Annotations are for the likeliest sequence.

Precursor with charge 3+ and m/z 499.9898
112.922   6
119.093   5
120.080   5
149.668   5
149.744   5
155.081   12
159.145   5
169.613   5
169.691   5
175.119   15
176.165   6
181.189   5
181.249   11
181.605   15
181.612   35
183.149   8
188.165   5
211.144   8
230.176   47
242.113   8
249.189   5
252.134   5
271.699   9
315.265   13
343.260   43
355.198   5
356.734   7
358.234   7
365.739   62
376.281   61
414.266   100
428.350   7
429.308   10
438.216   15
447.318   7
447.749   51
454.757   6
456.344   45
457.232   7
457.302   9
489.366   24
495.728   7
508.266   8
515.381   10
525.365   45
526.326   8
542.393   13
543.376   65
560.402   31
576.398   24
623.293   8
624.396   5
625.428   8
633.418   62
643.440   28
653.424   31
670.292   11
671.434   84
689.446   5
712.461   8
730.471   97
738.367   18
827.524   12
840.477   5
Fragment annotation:
int(PG)	155.081
a1	315.265
b1	343.260
y5-H2O++	356.734
y5++	365.739
y1	376.281
y6++	414.266
a2	428.350
b2	456.344
y2	489.366
a3	515.381
b3-H2O	525.365
b3	543.376
y3	576.398
y4	633.418
a4	643.440
b4-H2O	653.424
b4	671.434
y5-H2O	712.461
y5	730.471
y6	827.524
What it could be:
1) [TMT6plex]-LLSQPPGSLK[TMT6plex] | 0.99
Mods: a TMT 6/10/11-plex tag on the N-terminus and a TMT 6/10/11-plex tag on K10 | Formula: C63[13C]8H122N14[15N]2O18 | Calculated mass: 1496.9332 Da | Mass error: +9.6 ppm | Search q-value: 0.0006 | Precursor neutral mass: 1496.948 Da | Peptide ends: one end was not made by the enzyme | Residues the ladder does not order: none

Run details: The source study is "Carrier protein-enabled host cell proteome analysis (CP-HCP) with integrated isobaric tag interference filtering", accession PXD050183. Sample source (organism): Escherichia coli. DH5-alpha E. coli grown in LB, lysed, trypsin-digested, TMT-labelled and multiplexed with varying carrier proteome and BSA; analysed on Orbitrap Fusion by data-dependent MS2 or SPS-MS3 with real-time search. Experimental condition: strain: DH5-alpha; material: cell lysate digest; medium: LB broth. Peptides were generated by digestion with trypsin. Instrument = Orbitrap Fusion; fragmentation = HCD.